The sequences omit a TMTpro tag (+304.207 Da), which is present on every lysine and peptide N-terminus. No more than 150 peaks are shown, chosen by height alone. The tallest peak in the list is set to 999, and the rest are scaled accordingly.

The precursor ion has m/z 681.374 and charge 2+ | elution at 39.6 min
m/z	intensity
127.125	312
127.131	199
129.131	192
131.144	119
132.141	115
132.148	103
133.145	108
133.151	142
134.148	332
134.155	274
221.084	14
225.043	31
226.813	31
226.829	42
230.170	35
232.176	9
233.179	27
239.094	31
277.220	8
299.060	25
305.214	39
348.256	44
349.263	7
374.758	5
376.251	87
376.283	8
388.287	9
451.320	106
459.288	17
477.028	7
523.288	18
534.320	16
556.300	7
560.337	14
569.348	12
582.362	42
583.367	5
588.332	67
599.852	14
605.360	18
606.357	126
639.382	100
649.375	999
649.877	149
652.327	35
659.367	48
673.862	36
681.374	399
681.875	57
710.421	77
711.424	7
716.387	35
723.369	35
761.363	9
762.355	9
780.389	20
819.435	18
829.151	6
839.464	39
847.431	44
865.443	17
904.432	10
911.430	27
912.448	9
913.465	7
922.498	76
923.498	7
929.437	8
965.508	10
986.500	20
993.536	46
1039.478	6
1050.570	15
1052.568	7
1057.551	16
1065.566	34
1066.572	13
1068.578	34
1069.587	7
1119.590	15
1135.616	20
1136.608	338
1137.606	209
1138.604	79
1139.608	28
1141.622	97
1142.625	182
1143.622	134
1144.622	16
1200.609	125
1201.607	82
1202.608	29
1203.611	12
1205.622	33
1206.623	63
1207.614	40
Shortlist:
1. AM[Oxidation]EAGMK | 99%
Mods: oxidation on M2
Formula: C45[13C]14H102N10[15N]4O17S2
Explained intensity: 66%
Bonds covered: 6 of 6
From protein: Small ribosomal subunit protein uS11 (rpsK, Q6MJ34)
Location: 75-81
Matched peaks:
y1 +K 451.320
y2 +M 582.362
y3 +G 639.382
y4 +A 710.421
y5 +E 839.464
y6 +M[Oxidation] 986.500
b1 +A 376.251
b2 +M[Oxidation] 523.288
b3 +E 652.327
b4 +A 723.369
b5 +G 780.389
b6 +M 911.430
y6-CH4SO 922.498
b2-CH4SO 459.288
b3-CH4SO 588.332
b4-CH4SO 659.367
b5-CH4SO 716.387
b6-CH4SO 847.431
a1 348.256
p-CH4SO(2+) 649.375
p(2+) 681.374
cleaved tag 305.214
tag reporter 127.125
tag reporter 127.131
tag reporter 129.131
tag reporter 131.144
tag reporter 132.141
tag reporter 132.148
tag reporter 133.145
tag reporter 133.151
tag reporter 134.148
tag reporter 134.155
y2 13C 583.367
p-CH4SO(2+) 13C 649.877
p(2+) 13C 681.875
y4 13C 711.424
y6-CH4SO 13C 923.498

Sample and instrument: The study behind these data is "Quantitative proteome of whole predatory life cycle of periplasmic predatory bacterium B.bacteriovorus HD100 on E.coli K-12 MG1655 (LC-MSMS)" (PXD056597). Sampled organism(s): Bdellovibrio bacteriovorus HD100. Sample details: strain: HD100 and K-12 MG1655; material: cell pellet; genotype: wild type; medium: Ca/HEPES buffer. The proteins underwent trypsin digestion. The data come from Orbitrap Fusion Lumos.